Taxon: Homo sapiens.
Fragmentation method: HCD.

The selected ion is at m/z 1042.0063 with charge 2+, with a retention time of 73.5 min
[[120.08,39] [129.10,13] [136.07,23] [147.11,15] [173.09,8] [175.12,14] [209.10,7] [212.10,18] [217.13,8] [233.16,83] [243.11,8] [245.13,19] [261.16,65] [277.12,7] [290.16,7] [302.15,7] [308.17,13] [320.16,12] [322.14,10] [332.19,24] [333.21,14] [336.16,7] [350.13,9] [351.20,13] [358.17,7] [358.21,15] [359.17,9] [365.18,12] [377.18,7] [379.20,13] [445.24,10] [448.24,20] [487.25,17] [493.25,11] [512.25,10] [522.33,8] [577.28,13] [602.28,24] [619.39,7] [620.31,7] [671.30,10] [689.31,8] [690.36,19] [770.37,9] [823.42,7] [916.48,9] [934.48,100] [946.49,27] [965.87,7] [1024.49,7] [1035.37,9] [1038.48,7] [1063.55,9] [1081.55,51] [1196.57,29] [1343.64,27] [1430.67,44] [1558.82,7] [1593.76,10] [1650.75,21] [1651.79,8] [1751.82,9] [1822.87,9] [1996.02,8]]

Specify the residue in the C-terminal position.
Lysine, i.e. K.

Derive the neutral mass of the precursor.
Mass (neutral) 2081.998 Da, computed as (m/z − 1.00728) × 2.

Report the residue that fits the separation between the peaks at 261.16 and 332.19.
gap=71.03; residue=alanine (A); residue mass=71.04

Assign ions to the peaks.
934.48 y8
233.16 a2
261.16 b2
1081.55 y9
1430.67 y12
120.08 Imm-F
1196.57 y10
1343.64 y11
602.28 int PFLED
332.19 b3
136.07 Imm-Y
1650.75 y14
448.24 y4
245.13 int FP
690.36 y6
487.25 int PFLE
358.21 int PFL
147.11 y1
333.21 y3
577.28 y5
129.10 y1-H2O
320.16 int FAT
322.14 int TGY
350.13 int SFD
689.31 int PFLEDS
173.09 int AT
217.13 int FP-CO
377.18 int FATG
302.15 int FAT-H2O

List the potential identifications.
IFATGYSFDFPFLEDSVK (prob. 0.99)

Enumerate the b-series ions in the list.
b2 and b3.